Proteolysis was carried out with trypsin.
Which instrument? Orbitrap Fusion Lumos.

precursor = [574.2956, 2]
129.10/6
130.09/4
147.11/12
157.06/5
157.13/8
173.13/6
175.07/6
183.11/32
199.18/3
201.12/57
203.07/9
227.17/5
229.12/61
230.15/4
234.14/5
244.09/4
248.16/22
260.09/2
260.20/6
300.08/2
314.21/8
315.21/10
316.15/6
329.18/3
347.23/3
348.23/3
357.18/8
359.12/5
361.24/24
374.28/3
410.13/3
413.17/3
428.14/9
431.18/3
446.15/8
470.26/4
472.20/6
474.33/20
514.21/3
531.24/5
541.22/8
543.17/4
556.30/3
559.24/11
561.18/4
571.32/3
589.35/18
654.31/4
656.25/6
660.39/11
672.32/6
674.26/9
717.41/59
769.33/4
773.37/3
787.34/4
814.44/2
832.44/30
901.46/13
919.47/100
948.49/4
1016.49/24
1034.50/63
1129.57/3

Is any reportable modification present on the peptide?
No reportable modification.

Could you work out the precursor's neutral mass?
Applying (m/z − 1.00728) × 2 yields 1146.577 Da.

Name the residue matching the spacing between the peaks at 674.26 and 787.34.
Peak-to-peak difference 113.08; matches leucine or isoleucine (L/I), residue mass 113.08.

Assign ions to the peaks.
147.11,y1 +K
248.16,y2 +T
361.24,y3 +L
474.33,y4 +L
589.35,y5 +D
660.39,y6 +A
717.41,y7 +G
832.44,y8 +D
919.47,y9 +S
1034.50,y10 +D
229.12,b2 +LD
316.15,b3 +S
431.18,b4 +D
559.24,b6 +GA
674.26,b7 +D
787.34,b8 +L
129.10,y1-H2O
130.09,y1-NH3
230.15,y2-H2O
901.46,y9-H2O
1016.49,y10-H2O
413.17,b4-H2O
541.22,b6-H2O
656.25,b7-H2O
769.33,b8-H2O
201.12,a2
531.24,a6
175.07,DS-CO internal
199.18,LL-CO internal
203.07,DS internal
227.17,LL internal
244.09,DGA internal
260.09,SDG internal
357.18,GADL internal
359.12,DGAD internal

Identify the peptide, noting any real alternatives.
LDSDGADLLTK (confidence 99%)

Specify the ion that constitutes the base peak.
m/z 919.47: y9, the last 9 residues (SDGADLLTK), charge 1+.

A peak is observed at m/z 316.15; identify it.
The peak at m/z 316.15 is the ion b3, which here means the first 3 residues (LDS), charge 1+.

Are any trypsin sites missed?
There are none.